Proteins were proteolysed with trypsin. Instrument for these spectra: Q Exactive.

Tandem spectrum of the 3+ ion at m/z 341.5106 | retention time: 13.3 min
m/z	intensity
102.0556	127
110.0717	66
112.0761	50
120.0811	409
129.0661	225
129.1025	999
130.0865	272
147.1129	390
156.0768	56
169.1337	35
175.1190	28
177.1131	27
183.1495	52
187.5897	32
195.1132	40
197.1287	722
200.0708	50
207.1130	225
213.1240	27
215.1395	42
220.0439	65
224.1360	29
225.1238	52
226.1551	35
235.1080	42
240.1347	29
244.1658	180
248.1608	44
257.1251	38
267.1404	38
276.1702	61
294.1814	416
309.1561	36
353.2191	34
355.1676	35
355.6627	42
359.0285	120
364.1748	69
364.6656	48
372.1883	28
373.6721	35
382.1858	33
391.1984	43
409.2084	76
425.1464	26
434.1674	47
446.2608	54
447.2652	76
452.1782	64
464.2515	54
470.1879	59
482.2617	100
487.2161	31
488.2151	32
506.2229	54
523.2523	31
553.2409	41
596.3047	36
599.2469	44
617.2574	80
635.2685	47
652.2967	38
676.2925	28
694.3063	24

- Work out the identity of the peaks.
  147.11 y1 +K, 294.18 y2 +F, 409.21 y3 +D, 523.25 y4 +N, 652.30 y5 +E, 129.10 y1-H2O, 130.09 y1-NH3, 276.17 y2-H2O, 391.20 y3-H2O, 506.22 y4-NH3, 635.27 y5-NH3, 382.19 y6-NH3^2, 225.12 b2-H2O, 353.22 b3-H2O, 177.11 b3-H2O^2, 482.26 b4-H2O, 596.30 b5-H2O, 102.06 a1, 215.14 a2, 372.19 internal KEN, 487.22 internal KEND, 120.08 F immonium

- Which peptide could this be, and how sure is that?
  EIKENDFK
Assignment confidence: 0.99

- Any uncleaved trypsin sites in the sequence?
  1 missed, following K3.

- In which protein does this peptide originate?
  Asporin (ASPN, Q9BXN1), residues 116 to 123.

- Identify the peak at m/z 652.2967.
  The peak at m/z 652.2967 is the ion y5, which here means the last 5 residues (ENDFK), charge 1+.

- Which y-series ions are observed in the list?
  y1, y2, y3, y4 and y5.